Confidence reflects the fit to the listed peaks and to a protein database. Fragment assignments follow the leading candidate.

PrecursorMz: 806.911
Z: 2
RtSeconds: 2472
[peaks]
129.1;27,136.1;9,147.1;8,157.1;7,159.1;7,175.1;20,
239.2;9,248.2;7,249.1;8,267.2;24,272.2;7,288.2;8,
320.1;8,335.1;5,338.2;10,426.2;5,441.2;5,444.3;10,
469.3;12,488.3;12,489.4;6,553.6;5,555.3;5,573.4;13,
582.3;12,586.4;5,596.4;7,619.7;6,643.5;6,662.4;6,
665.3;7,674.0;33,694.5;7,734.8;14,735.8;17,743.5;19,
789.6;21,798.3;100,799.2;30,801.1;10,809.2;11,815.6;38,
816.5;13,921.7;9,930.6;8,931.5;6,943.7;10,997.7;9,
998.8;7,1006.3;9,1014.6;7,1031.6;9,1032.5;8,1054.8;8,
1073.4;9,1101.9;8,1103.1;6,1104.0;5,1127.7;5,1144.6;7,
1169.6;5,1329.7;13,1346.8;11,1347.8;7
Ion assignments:
y1 +R	175.1
y2 +L	288.2
y3 +R	444.3
y4 +E	573.4
y6 +LE	815.6
y7 +D	930.6
y8 +T	1031.6
y9 +I	1144.6
y11 +AM	1346.8
y11^2	674.0
b2 +HE	267.2
b3 +A	338.2
b4 +M	469.3
b5 +I	582.3
b10	1169.6
y1-18	157.1
y3-18	426.2
y4-18	555.3
y8-17	1014.6
y9-17	1127.7
y11-17	1329.7
b2-18	249.1
b3-18	320.1
b6-18	665.3
a2	239.2
a4	441.2
prec-18^2	798.3
y6 iso1	816.5
y11 iso1	1347.8
Proposed sequence: HEAMITDLEERLR
Certainty: confident
Mods: none
Formula: C67H113N21O23S
Matched intensity: 55%
Cleavages seen: 10 of 12
From protein: Myosin-9 (Myh9, Q8VDD5)
Position in protein: 1025-1037
Order taken from the database: H1-E2, L8-E9

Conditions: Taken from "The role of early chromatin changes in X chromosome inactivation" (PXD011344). The origin of the sample is Mus musculus. The sample: strain: TX1072 female embryonic stem cell line or derived clone; material: embryonic stem cell nuclear extract; extract: anti-FLAG immunoprecipitation, on-bead digest. The digest was prepared with trypsin. Peptides were fragmented with HCD and the spectra were recorded on Orbitrap Fusion. Fragment m/z values are accurate only to about 0.5.